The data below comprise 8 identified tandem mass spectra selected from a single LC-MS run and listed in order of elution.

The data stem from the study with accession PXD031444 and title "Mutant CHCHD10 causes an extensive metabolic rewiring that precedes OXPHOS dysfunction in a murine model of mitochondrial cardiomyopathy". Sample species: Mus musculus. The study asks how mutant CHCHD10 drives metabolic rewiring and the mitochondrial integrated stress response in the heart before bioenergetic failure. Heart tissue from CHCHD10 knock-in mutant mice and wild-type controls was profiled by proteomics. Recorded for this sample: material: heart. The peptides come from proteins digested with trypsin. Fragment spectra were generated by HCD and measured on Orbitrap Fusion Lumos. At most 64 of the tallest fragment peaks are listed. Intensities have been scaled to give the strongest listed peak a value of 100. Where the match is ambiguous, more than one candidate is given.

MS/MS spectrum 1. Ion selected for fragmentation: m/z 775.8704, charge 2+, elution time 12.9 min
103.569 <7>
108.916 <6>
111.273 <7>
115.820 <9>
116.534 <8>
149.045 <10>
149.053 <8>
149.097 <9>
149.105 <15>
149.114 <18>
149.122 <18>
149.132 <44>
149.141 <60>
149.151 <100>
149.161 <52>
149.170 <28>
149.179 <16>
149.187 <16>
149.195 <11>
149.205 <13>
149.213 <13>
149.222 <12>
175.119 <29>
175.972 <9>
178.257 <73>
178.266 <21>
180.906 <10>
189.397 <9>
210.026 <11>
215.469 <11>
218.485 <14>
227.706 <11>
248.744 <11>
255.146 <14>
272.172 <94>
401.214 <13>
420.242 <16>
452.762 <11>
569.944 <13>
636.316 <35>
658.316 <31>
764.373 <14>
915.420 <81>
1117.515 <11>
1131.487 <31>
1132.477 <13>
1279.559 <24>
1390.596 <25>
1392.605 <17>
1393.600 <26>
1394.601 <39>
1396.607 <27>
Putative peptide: [+304.2071]-DTDAGEGAEEPR - almost certain, 99%
Theoretical neutral mass: 1549.7181 Da
Precursor error: +5.3 ppm
Matched intensity: 31%
Measured neutral mass: 1549.726 Da
Annotated peaks:
103.569 <7> unassigned
108.916 <6> unassigned
111.273 <7> unassigned
115.820 <9> unassigned
116.534 <8> unassigned
149.045 <10> unassigned
149.053 <8> unassigned
149.097 <9> unassigned
149.105 <15> unassigned
149.114 <18> unassigned
149.122 <18> unassigned
149.132 <44> unassigned
149.141 <60> unassigned
149.151 <100> unassigned
149.161 <52> unassigned
149.170 <28> unassigned
149.179 <16> unassigned
149.187 <16> unassigned
149.195 <11> unassigned
149.205 <13> unassigned
149.213 <13> unassigned
149.222 <12> unassigned
175.119 <29> y1
175.972 <9> unassigned
178.257 <73> unassigned
178.266 <21> unassigned
180.906 <10> unassigned
189.397 <9> unassigned
210.026 <11> unassigned
215.469 <11> unassigned
218.485 <14> unassigned
227.706 <11> unassigned
248.744 <11> unassigned
255.146 <14> y2-17
272.172 <94> y2
401.214 <13> y3
420.242 <16> b1
452.762 <11> unassigned
569.944 <13> unassigned
636.316 <35> b3
658.316 <31> y6
764.373 <14> b5
915.420 <81> y9
1117.515 <11> unassigned
1131.487 <31> y11
1132.477 <13> unassigned
1279.559 <24> b10
1390.596 <25> unassigned
1392.605 <17> unassigned
1393.600 <26> unassigned
1394.601 <39> unassigned
1396.607 <27> unassigned

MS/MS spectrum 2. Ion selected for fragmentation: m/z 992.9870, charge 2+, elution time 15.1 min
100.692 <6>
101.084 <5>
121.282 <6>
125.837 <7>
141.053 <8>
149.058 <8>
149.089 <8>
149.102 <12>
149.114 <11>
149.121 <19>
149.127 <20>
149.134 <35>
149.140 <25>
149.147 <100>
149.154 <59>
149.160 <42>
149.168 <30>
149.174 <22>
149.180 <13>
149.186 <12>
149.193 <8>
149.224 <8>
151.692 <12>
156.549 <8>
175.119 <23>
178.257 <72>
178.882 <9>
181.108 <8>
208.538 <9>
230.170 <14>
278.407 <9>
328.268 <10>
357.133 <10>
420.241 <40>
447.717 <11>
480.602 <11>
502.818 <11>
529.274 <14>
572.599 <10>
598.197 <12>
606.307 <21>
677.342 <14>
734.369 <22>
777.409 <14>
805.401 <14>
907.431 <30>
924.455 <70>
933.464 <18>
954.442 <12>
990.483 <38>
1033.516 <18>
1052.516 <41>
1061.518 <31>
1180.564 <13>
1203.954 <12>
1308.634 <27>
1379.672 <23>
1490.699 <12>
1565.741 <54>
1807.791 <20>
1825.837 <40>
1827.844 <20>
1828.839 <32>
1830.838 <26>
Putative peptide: [+304.2071]-DAPEDTQYFLYYR - highly likely, 90%
Theoretical neutral mass: 1983.9539 Da
Precursor error: +2.8 ppm
Matched intensity: 24%
Measured neutral mass: 1983.959 Da
Annotated peaks:
100.692 <6> unassigned
101.084 <5> unassigned
121.282 <6> unassigned
125.837 <7> unassigned
141.053 <8> unassigned
149.058 <8> unassigned
149.089 <8> unassigned
149.102 <12> unassigned
149.114 <11> unassigned
149.121 <19> unassigned
149.127 <20> unassigned
149.134 <35> unassigned
149.140 <25> unassigned
149.147 <100> unassigned
149.154 <59> unassigned
149.160 <42> unassigned
149.168 <30> unassigned
149.174 <22> unassigned
149.180 <13> unassigned
149.186 <12> unassigned
149.193 <8> unassigned
149.224 <8> unassigned
151.692 <12> unassigned
156.549 <8> unassigned
175.119 <23> y1
178.257 <72> unassigned
178.882 <9> unassigned
181.108 <8> unassigned
208.538 <9> unassigned
230.170 <14> unassigned
278.407 <9> unassigned
328.268 <10> unassigned
357.133 <10> unassigned
420.241 <40> b1
447.717 <11> unassigned
480.602 <11> unassigned
502.818 <11> unassigned
529.274 <14> unassigned
572.599 <10> unassigned
598.197 <12> unassigned
606.307 <21> unassigned
677.342 <14> unassigned
734.369 <22> unassigned
777.409 <14> unassigned
805.401 <14> unassigned
907.431 <30> y6-17
924.455 <70> y6
933.464 <18> b6
954.442 <12> unassigned
990.483 <38> unassigned
1033.516 <18> a7
1052.516 <41> y7
1061.518 <31> b7
1180.564 <13> unassigned
1203.954 <12> unassigned
1308.634 <27> unassigned
1379.672 <23> unassigned
1490.699 <12> unassigned
1565.741 <54> y12
1807.791 <20> unassigned
1825.837 <40> unassigned
1827.844 <20> unassigned
1828.839 <32> unassigned
1830.838 <26> unassigned

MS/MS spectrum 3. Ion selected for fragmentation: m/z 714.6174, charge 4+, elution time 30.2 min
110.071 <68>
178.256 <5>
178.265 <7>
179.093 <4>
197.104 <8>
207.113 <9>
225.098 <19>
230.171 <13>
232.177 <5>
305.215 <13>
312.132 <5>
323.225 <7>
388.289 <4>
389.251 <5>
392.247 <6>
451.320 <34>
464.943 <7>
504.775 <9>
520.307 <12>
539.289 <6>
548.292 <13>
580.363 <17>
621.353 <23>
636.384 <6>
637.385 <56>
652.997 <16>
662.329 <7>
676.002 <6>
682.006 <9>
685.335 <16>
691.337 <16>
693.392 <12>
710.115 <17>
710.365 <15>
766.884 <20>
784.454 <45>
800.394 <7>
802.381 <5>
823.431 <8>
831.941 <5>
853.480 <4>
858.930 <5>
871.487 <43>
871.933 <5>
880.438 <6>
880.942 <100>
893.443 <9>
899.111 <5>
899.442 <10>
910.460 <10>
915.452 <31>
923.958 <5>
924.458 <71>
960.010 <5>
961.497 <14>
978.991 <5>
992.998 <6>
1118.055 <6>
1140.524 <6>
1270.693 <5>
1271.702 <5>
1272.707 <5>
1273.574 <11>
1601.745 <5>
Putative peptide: [+304.2071]-SQTPQDTNRAEIDSHSFGEK[+304.2071] - almost certain, 99%
Theoretical neutral mass: 2854.4343 Da
Precursor error: +2.2 ppm
Matched intensity: 74%
Measured neutral mass: 2854.440 Da
Annotated peaks:
110.071 <68> immonium H
178.256 <5> unassigned
178.265 <7> unassigned
179.093 <4> unassigned
197.104 <8> int(SH-28)
207.113 <9> unassigned
225.098 <19> int(SH)
230.171 <13> unassigned
232.177 <5> unassigned
305.215 <13> tag ion
312.132 <5> int(SHS)
323.225 <7> unassigned
388.289 <4> unassigned
389.251 <5> unassigned
392.247 <6> b1
451.320 <34> y1
464.943 <7> unassigned
504.775 <9> y6^2
520.307 <12> b2
539.289 <6> y7-18^2
548.292 <13> y7^2
580.363 <17> y2
621.353 <23> b3
636.384 <6> unassigned
637.385 <56> y3
652.997 <16> unassigned
662.329 <7> b15^3
676.002 <6> unassigned
682.006 <9> unassigned
685.335 <16> unassigned
691.337 <16> b16^3
693.392 <12> unassigned
710.115 <17> precursor-18^4
710.365 <15> precursor-17^4
766.884 <20> b11^2
784.454 <45> y4
800.394 <7> unassigned
802.381 <5> b19^3
823.431 <8> b12^2
831.941 <5> unassigned
853.480 <4> y5-18
858.930 <5> unassigned
871.487 <43> y5
871.933 <5> b13-18^2
880.438 <6> unassigned
880.942 <100> b13^2
893.443 <9> unassigned
899.111 <5> unassigned
899.442 <10> unassigned
910.460 <10> unassigned
915.452 <31> b14-18^2
923.958 <5> unassigned
924.458 <71> b14^2
960.010 <5> unassigned
961.497 <14> b6
978.991 <5> unassigned
992.998 <6> unassigned
1118.055 <6> y17^2
1140.524 <6> unassigned
1270.693 <5> unassigned
1271.702 <5> unassigned
1272.707 <5> unassigned
1273.574 <11> unassigned
1601.745 <5> unassigned

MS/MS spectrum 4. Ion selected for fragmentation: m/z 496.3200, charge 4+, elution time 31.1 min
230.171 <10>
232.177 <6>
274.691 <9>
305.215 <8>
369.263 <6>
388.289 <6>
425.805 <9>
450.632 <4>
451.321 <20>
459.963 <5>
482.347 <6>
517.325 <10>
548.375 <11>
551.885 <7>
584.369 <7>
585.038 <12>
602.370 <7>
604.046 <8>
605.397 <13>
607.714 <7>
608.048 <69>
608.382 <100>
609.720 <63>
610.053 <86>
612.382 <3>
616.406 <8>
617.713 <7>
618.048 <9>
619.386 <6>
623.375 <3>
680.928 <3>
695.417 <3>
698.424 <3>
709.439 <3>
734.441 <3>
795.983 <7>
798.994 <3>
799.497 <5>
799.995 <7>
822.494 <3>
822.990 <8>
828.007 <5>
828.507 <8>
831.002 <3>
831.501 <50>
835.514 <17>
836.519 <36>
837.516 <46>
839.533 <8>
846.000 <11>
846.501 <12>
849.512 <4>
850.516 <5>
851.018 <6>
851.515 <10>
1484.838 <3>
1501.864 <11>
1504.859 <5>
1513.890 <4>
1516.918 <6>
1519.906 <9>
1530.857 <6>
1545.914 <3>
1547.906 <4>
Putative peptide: [+304.2071]-K[+304.2071]ILREEGPK[+304.2071] - highly likely, 90%
Theoretical neutral mass: 1981.2506 Da
Precursor error: +0.2 ppm
Matched intensity: 13%
Measured neutral mass: 1981.251 Da
Annotated peaks:
230.171 <10> unassigned
232.177 <6> unassigned
274.691 <9> y2^2
305.215 <8> tag ion
369.263 <6> b1^2
388.289 <6> unassigned
425.805 <9> b2^2
450.632 <4> unassigned
451.321 <20> y1
459.963 <5> b6^3
482.347 <6> b3^2
517.325 <10> unassigned
548.375 <11> y2
551.885 <7> b4-17^2
584.369 <7> unassigned
585.038 <12> unassigned
602.370 <7> unassigned
604.046 <8> unassigned
605.397 <13> y3
607.714 <7> unassigned
608.048 <69> unassigned
608.382 <100> unassigned
609.720 <63> unassigned
610.053 <86> unassigned
612.382 <3> unassigned
616.406 <8> b5-17^2
617.713 <7> unassigned
618.048 <9> unassigned
619.386 <6> unassigned
623.375 <3> y8^2
680.928 <3> b6-17^2
695.417 <3> unassigned
698.424 <3> unassigned
709.439 <3> b7-17^2
734.441 <3> y4
795.983 <7> unassigned
798.994 <3> unassigned
799.497 <5> unassigned
799.995 <7> unassigned
822.494 <3> unassigned
822.990 <8> unassigned
828.007 <5> unassigned
828.507 <8> unassigned
831.002 <3> unassigned
831.501 <50> unassigned
835.514 <17> unassigned
836.519 <36> unassigned
837.516 <46> unassigned
839.533 <8> unassigned
846.000 <11> unassigned
846.501 <12> unassigned
849.512 <4> unassigned
850.516 <5> unassigned
851.018 <6> unassigned
851.515 <10> unassigned
1484.838 <3> unassigned
1501.864 <11> unassigned
1504.859 <5> unassigned
1513.890 <4> unassigned
1516.918 <6> unassigned
1519.906 <9> unassigned
1530.857 <6> unassigned
1545.914 <3> unassigned
1547.906 <4> unassigned

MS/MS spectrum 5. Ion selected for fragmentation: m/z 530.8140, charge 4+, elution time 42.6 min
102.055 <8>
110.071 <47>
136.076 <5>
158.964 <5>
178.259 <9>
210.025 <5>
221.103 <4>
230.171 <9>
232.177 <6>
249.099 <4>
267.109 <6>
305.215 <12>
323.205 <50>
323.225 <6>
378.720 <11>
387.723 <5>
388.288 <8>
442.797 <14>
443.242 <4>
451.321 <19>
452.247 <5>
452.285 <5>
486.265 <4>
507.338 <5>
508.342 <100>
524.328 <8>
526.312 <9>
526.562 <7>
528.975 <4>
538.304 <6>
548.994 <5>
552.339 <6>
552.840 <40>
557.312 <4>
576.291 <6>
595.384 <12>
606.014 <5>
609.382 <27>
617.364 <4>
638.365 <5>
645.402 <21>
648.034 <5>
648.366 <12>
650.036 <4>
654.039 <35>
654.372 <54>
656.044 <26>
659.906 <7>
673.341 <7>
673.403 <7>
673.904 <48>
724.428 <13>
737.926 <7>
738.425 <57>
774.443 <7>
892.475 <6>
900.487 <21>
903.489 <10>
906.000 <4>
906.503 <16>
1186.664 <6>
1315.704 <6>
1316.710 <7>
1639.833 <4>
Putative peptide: [+304.2071]-FK[+304.2071]YGIEEHGK[+304.2071] - almost certain, 99%
Theoretical neutral mass: 2119.2248 Da
Precursor error: +1.0 ppm
Matched intensity: 61%
Measured neutral mass: 2119.227 Da
Annotated peaks:
102.055 <8> immonium E
110.071 <47> immonium H
136.076 <5> immonium Y
158.964 <5> unassigned
178.259 <9> unassigned
210.025 <5> unassigned
221.103 <4> unassigned
230.171 <9> unassigned
232.177 <6> unassigned
249.099 <4> int(EH-18)
267.109 <6> int(EH)
305.215 <12> tag ion
323.205 <50> y3^2
323.225 <6> unassigned
378.720 <11> y4-18^2
387.723 <5> y4^2
388.288 <8> unassigned
442.797 <14> b2^2
443.242 <4> y5-18^2
451.321 <19> y1
452.247 <5> y5^2
452.285 <5> b1
486.265 <4> unassigned
507.338 <5> unassigned
508.342 <100> y2
524.328 <8> b3^2
526.312 <9> precursor-18^4
526.562 <7> precursor-17^4
528.975 <4> unassigned
538.304 <6> b8^3
548.994 <5> unassigned
552.339 <6> unassigned
552.840 <40> b4^2
557.312 <4> b9^3
576.291 <6> unassigned
595.384 <12> unassigned
606.014 <5> unassigned
609.382 <27> b5^2
617.364 <4> unassigned
638.365 <5> unassigned
645.402 <21> y3
648.034 <5> unassigned
648.366 <12> unassigned
650.036 <4> unassigned
654.039 <35> unassigned
654.372 <54> unassigned
656.044 <26> unassigned
659.906 <7> unassigned
673.341 <7> unassigned
673.403 <7> unassigned
673.904 <48> b6^2
724.428 <13> unassigned
737.926 <7> unassigned
738.425 <57> b7^2
774.443 <7> y4
892.475 <6> unassigned
900.487 <21> unassigned
903.489 <10> y5
906.000 <4> unassigned
906.503 <16> unassigned
1186.664 <6> unassigned
1315.704 <6> unassigned
1316.710 <7> unassigned
1639.833 <4> unassigned

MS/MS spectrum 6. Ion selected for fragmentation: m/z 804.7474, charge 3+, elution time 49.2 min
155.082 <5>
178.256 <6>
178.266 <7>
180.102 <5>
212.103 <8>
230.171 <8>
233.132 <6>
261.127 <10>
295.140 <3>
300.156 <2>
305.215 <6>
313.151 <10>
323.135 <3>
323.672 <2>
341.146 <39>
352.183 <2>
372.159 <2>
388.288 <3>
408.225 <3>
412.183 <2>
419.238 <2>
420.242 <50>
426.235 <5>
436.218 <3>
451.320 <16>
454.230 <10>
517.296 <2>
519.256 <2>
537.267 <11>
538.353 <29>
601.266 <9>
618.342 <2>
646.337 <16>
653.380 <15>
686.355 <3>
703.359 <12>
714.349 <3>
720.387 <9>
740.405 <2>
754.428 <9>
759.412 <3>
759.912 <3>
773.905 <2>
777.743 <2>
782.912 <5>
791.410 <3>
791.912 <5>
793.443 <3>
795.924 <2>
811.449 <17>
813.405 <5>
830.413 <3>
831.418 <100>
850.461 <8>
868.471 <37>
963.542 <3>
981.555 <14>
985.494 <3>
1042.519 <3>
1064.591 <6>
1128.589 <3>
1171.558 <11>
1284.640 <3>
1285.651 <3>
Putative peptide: [+304.2071]-DPEGQPGGELM[+15.9949]LGGTDSK[+304.2071] - almost certain, 99%
Theoretical neutral mass: 2411.2136 Da
Precursor error: +2.8 ppm
Matched intensity: 82%
Measured neutral mass: 2411.220 Da
Annotated peaks:
155.082 <5> int(PG)
178.256 <6> unassigned
178.266 <7> unassigned
180.102 <5> unassigned
212.103 <8> int(PGG)
230.171 <8> unassigned
233.132 <6> int(LM[+15.9949]-28)
261.127 <10> int(LM[+15.9949])
295.140 <3> unassigned
300.156 <2> int(GEL)
305.215 <6> tag ion
313.151 <10> unassigned
323.135 <3> unassigned
323.672 <2> unassigned
341.146 <39> int(PGGE)
352.183 <2> unassigned
372.159 <2> unassigned
388.288 <3> unassigned
408.225 <3> unassigned
412.183 <2> int(PEGQ)
419.238 <2> unassigned
420.242 <50> b1
426.235 <5> unassigned
436.218 <3> unassigned
451.320 <16> y1
454.230 <10> int(PGGEL)
517.296 <2> b2
519.256 <2> unassigned
537.267 <11> unassigned
538.353 <29> y2
601.266 <9> int(PGGELM[+15.9949])
618.342 <2> a3
646.337 <16> b3
653.380 <15> y3
686.355 <3> unassigned
703.359 <12> b4
714.349 <3> unassigned
720.387 <9> unassigned
740.405 <2> unassigned
754.428 <9> y4
759.412 <3> y13-64^2
759.912 <3> y13-64^2 13C
773.905 <2> unassigned
777.743 <2> unassigned
782.912 <5> unassigned
791.410 <3> y13^2
791.912 <5> y13^2 13C
793.443 <3> y5-18
795.924 <2> unassigned
811.449 <17> y5
813.405 <5> b5-18
830.413 <3> unassigned
831.418 <100> b5
850.461 <8> y6-18
868.471 <37> y6
963.542 <3> y7-18
981.555 <14> y7
985.494 <3> b7
1042.519 <3> b8
1064.591 <6> y8-64
1128.589 <3> y8
1171.558 <11> b9
1284.640 <3> b10
1285.651 <3> b10 13C

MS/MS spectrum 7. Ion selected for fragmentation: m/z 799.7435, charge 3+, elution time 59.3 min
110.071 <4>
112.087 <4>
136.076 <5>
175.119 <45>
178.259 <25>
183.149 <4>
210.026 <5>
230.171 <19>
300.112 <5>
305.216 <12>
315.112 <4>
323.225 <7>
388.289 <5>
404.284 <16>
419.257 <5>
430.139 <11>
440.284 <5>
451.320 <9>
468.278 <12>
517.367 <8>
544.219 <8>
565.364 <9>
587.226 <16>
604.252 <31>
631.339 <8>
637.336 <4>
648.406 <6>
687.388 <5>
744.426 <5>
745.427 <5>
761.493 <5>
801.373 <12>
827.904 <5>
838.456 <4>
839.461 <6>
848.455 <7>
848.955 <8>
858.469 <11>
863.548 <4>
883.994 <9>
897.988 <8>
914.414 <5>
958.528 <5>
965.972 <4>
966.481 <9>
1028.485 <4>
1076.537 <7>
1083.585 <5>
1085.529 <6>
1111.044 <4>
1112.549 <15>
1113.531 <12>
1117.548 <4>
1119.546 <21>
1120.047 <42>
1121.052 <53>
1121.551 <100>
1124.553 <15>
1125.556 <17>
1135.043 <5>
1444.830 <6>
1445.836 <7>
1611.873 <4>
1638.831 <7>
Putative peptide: [+304.2071]-YYLNVC[+57.0215]RPLNPVPGC[+57.0215]DR - almost certain, 99%
Theoretical neutral mass: 2396.2054 Da
Precursor error: +1.4 ppm
Matched intensity: 28%
Measured neutral mass: 2396.209 Da
Annotated peaks:
110.071 <4> unassigned
112.087 <4> immonium R-17
136.076 <5> immonium Y
175.119 <45> y1
178.259 <25> unassigned
183.149 <4> unassigned
210.026 <5> unassigned
230.171 <19> unassigned
300.112 <5> unassigned
305.216 <12> tag ion
315.112 <4> int(PGC[+57.0215])
323.225 <7> unassigned
388.289 <5> unassigned
404.284 <16> unassigned
419.257 <5> unassigned
430.139 <11> int(PGC[+57.0215]D)
440.284 <5> a1
451.320 <9> unassigned
468.278 <12> b1
517.367 <8> unassigned
544.219 <8> unassigned
565.364 <9> unassigned
587.226 <16> y5-17
604.252 <31> y5
631.339 <8> b2
637.336 <4> b7^2
648.406 <6> unassigned
687.388 <5> unassigned
744.426 <5> b3
745.427 <5> unassigned
761.493 <5> unassigned
801.373 <12> unassigned
827.904 <5> unassigned
838.456 <4> unassigned
839.461 <6> unassigned
848.455 <7> unassigned
848.955 <8> unassigned
858.469 <11> b4
863.548 <4> unassigned
883.994 <9> unassigned
897.988 <8> unassigned
914.414 <5> y8
958.528 <5> unassigned
965.972 <4> unassigned
966.481 <9> unassigned
1028.485 <4> unassigned
1076.537 <7> unassigned
1083.585 <5> unassigned
1085.529 <6> unassigned
1111.044 <4> unassigned
1112.549 <15> unassigned
1113.531 <12> unassigned
1117.548 <4> unassigned
1119.546 <21> unassigned
1120.047 <42> unassigned
1121.052 <53> unassigned
1121.551 <100> unassigned
1124.553 <15> y10
1125.556 <17> y10 13C
1135.043 <5> unassigned
1444.830 <6> unassigned
1445.836 <7> unassigned
1611.873 <4> unassigned
1638.831 <7> unassigned

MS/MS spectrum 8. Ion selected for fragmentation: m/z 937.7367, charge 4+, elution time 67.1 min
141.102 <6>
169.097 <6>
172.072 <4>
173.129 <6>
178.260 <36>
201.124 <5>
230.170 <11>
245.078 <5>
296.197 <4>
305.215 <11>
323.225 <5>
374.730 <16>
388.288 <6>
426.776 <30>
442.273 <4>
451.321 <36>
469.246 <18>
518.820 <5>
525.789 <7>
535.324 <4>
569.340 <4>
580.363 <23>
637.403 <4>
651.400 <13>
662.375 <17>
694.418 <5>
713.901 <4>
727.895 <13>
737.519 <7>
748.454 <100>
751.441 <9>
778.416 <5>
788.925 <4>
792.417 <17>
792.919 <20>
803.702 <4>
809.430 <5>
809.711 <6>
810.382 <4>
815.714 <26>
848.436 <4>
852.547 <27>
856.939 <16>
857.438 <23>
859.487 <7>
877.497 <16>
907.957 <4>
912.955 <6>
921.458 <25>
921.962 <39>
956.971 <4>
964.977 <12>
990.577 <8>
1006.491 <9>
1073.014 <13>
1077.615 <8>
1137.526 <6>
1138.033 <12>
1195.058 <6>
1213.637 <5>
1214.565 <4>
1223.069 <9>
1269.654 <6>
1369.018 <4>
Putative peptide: [+304.2071]-K[+304.2071]DPSTGEMEEESTDENGLLSLEPAEK[+304.2071] - highly likely, 90%
Theoretical neutral mass: 3746.8866 Da
Precursor error: +8.3 ppm
Matched intensity: 73%
Measured neutral mass: 3746.918 Da
Annotated peaks:
141.102 <6> int(PA-28)
169.097 <6> int(PA)
172.072 <4> int(NG)
173.129 <6> int(LS-28)
178.260 <36> unassigned
201.124 <5> int(LS)
230.170 <11> unassigned
245.078 <5> int(DE)
296.197 <4> unassigned
305.215 <11> tag ion
323.225 <5> unassigned
374.730 <16> y4^2
388.288 <6> unassigned
426.776 <30> b2^2
442.273 <4> unassigned
451.321 <36> y1
469.246 <18> unassigned
518.820 <5> b4^2
525.789 <7> unassigned
535.324 <4> unassigned
569.340 <4> b5^2
580.363 <23> y2
637.403 <4> unassigned
651.400 <13> y3
662.375 <17> b7^2
694.418 <5> unassigned
713.901 <4> unassigned
727.895 <13> b8^2
737.519 <7> b1
748.454 <100> y4
751.441 <9> unassigned
778.416 <5> unassigned
788.925 <4> unassigned
792.417 <17> b9^2
792.919 <20> b9^2 13C
803.702 <4> unassigned
809.430 <5> unassigned
809.711 <6> unassigned
810.382 <4> unassigned
815.714 <26> unassigned
848.436 <4> unassigned
852.547 <27> b2
856.939 <16> b10^2
857.438 <23> b10^2 13C
859.487 <7> y5-18
877.497 <16> y5
907.957 <4> unassigned
912.955 <6> unassigned
921.458 <25> b11^2
921.962 <39> b11^2 13C
956.971 <4> unassigned
964.977 <12> b12^2
990.577 <8> y6
1006.491 <9> b13-18^2
1073.014 <13> b14^2
1077.615 <8> y7
1137.526 <6> b15^2
1138.033 <12> b15^2 13C
1195.058 <6> unassigned
1213.637 <5> unassigned
1214.565 <4> unassigned
1223.069 <9> b17^2
1269.654 <6> unassigned
1369.018 <4> unassigned
Probably mixed in: [+304.2071]-HYGFQLYQSDPSGNYGGWK[+304.2071] [z=3] - y2 (637.403), y3 (694.418), y4 (751.441), b4 (809.430), b7 (1213.637), y9 (1269.654)